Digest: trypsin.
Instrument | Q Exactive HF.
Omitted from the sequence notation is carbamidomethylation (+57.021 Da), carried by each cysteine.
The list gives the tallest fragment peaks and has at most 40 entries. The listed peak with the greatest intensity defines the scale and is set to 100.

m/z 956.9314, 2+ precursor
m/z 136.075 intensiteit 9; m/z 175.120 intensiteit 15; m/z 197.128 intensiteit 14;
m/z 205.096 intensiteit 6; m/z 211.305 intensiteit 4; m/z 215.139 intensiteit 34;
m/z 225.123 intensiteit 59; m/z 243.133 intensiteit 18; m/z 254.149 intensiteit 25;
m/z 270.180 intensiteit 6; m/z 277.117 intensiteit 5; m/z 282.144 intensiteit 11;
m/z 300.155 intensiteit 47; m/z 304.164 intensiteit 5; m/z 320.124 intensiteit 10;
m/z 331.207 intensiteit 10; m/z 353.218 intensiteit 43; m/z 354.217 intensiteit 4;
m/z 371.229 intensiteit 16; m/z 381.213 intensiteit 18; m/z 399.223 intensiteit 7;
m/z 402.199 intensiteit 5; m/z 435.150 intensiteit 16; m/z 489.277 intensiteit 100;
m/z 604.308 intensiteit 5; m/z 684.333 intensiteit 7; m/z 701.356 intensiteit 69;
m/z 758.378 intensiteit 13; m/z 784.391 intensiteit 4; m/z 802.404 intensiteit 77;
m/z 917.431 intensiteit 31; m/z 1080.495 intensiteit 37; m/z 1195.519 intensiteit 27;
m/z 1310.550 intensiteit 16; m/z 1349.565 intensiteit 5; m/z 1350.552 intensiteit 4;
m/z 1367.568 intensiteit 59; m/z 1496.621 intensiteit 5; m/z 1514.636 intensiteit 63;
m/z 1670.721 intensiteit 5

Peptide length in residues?
Length: 18 residues.

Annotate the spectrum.
489.277 is y5; 802.404 is y8; 701.356 is y7; 1514.636 is y14; 225.123 is b2-H2O; 1367.568 is y13; 300.155 is b3; 1080.495 is y10; 215.139 is a2; 917.431 is y9; 1195.519 is y11; 243.133 is b2; 381.213 is b4-H2O; 371.229 is a4; 1310.550 is y12; 435.150 is int. FGDD; 175.120 is y1; 282.144 is b3-H2O; 320.124 is int. FGD; 331.207 is y3; 136.075 is Imm-Y; 399.223 is b4; 684.333 is y7-NH3; 270.180 is int. LGV; 205.096 is int. FG; 1670.721 is y16; 604.308 is y6; 1496.621 is y14-H2O; 1349.565 is y13-H2O; 304.164 is int. GVF; 784.391 is y8-H2O; 1350.552 is y13-NH3

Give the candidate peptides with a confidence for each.
ELGVFGDDYDTPDGTGVR, probability 99%

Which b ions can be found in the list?
b2, b3 and b4.

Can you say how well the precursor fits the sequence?
The deviation from the calculated m/z of 956.9316 is -0.2 ppm.

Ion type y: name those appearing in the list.
y1, y3, y5, y6, y7, y8, y9, y10, y11, y12, y13, y14 and y16.

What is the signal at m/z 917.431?
The identity of the m/z 917.431 peak is y9: the last 9 residues (DTPDGTGVR), charge 1+.